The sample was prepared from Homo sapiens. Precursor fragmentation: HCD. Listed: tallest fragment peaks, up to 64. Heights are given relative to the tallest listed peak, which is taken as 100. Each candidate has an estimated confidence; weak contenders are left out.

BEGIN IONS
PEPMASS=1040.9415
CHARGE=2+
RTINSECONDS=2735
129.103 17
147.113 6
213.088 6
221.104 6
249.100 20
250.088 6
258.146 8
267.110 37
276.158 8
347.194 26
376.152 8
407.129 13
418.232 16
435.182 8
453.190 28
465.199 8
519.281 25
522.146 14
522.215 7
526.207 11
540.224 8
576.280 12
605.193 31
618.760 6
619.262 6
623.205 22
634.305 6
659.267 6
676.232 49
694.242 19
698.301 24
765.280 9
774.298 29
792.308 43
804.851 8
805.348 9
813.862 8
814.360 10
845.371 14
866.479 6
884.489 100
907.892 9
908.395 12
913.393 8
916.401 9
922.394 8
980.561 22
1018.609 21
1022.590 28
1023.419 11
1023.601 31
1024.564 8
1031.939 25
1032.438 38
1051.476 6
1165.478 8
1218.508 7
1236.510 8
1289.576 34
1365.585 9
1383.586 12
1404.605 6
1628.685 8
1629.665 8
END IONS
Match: EHWSHDPFEAFKDSEGY - 99%
Modifications: none
Molecular formula: C95H121N23O31
Monoisotopic mass: 2079.8599 Da
Mass error: +4.1 ppm
Backbone bonds with an ion: 9 of 16
From protein: Aminoacylase-1 (ACY1, Q03154)
Residues the ladder does not order: E1-H2, P7-E9, K12-D13, S14-Y17
Ions assigned:
mz,ion
698.301,y6+
845.371,y7+ +F
916.401,y8+ +A
1289.576,y11+ +PFE
1404.605,y12+ +D
1628.685,y14+ +SH
907.892,y15++ +W
267.110,b2+ +EH
453.190,b3+ +W
540.224,b4+ +S
792.308,b6+ +HD
1165.478,b9+ +PFE
1236.510,b10+ +A
618.760,b10++
1383.586,b11+ +F
813.862,b13++ +KD
249.100,b2-H2O+
435.182,b3-H2O+
522.215,b4-H2O+
659.267,b5-H2O+
774.298,b6-H2O+
1218.508,b10-H2O+
1365.585,b11-H2O+
804.851,b13-H2O++
805.348,b13-NH3++
913.393,b15-NH3++
1031.939,precursor-H2O++
1032.438,precursor-NH3++
213.088,internal-DP
526.207,internal-WSHD
619.262,b10++ iso1
814.360,b13++ iso1
908.395,y15++ iso1